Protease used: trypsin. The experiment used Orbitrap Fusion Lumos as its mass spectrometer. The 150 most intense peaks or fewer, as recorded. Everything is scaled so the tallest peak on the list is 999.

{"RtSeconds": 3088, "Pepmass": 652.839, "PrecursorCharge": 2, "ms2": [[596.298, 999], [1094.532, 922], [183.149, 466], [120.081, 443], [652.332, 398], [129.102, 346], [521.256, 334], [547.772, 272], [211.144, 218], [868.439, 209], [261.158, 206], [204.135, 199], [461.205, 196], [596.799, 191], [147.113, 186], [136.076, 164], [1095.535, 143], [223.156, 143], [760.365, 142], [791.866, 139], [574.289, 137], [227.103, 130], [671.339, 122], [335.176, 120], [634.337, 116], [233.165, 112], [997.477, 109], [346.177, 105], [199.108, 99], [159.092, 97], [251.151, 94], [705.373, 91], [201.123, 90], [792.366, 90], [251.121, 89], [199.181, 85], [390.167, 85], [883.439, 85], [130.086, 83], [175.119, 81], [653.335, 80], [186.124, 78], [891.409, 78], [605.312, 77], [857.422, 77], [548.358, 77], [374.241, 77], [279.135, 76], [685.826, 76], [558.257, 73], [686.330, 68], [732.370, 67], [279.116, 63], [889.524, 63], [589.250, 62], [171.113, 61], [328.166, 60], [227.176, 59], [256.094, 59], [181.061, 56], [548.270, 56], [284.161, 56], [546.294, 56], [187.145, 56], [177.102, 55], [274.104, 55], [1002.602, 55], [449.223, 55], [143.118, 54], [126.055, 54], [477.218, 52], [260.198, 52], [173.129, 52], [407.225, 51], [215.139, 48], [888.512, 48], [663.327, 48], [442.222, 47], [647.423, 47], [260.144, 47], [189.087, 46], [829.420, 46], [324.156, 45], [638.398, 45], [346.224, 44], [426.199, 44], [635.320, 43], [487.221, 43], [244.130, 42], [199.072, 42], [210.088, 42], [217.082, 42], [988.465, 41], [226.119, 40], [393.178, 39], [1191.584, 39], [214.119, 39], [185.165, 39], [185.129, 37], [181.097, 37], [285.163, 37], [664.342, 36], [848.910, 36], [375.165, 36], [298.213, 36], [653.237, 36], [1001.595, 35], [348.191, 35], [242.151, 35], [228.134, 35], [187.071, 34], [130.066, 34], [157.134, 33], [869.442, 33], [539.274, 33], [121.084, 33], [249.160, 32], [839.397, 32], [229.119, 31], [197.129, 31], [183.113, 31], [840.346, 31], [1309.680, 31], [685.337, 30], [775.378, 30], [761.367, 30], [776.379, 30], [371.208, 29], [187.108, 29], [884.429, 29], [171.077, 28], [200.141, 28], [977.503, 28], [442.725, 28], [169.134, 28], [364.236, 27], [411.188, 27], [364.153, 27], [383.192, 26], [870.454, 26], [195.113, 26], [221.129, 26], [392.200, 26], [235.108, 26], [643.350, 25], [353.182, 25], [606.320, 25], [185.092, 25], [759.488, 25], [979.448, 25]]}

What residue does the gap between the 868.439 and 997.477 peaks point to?
gap=129.038; residue=glutamate (E); residue mass=129.043

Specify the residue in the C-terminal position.
It is lysine (K).

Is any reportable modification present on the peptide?
No reportable modification.

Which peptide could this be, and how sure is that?
  LPPEYAIWMGK 99%

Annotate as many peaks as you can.
- y1-H2O, 129.10
- y1-NH3, 130.09
- Y immonium, 136.08
- y1, 147.11
- internal AI-CO, 157.13
- W immonium, 159.09
- a2, 183.15
- internal AI, 185.13
- y2-H2O, 186.12
- y2-NH3, 187.11
- internal PP, 195.11
- internal PE-CO, 199.11
- y2, 204.14
- b2, 211.14
- internal PE, 227.10
- internal YA, 235.11
- internal PPE, 324.16
- y3, 335.18
- internal YAI, 348.19
- internal EYA, 364.15
- internal AIW, 371.21
- internal PEY, 390.17
- internal PEYA, 461.21
- internal PPEY, 487.22
- y4, 521.26
- y9^2, 547.77
- y9^2 isotope, 548.27
- internal PPEYA, 558.26
- internal PEYAI, 574.29
- y10^2, 596.30
- y10^2 isotope, 596.80
- y5, 634.34
- a6, 643.35
- b6, 671.34
- y6, 705.37
- internal PEYAIW, 760.37
- internal PEYAIW isotope, 761.37
- y7, 868.44
- y7 isotope, 869.44
- y8, 997.48
- y9, 1094.53
- y9 isotope, 1095.54
- y10, 1191.58
Likely interfering peptide: HILLAVANDEELHQLLK (3+), giving b2 251.15, y2 260.20, b3 364.24, b5 548.36, y5 638.40, b6 647.42, y11 1309.68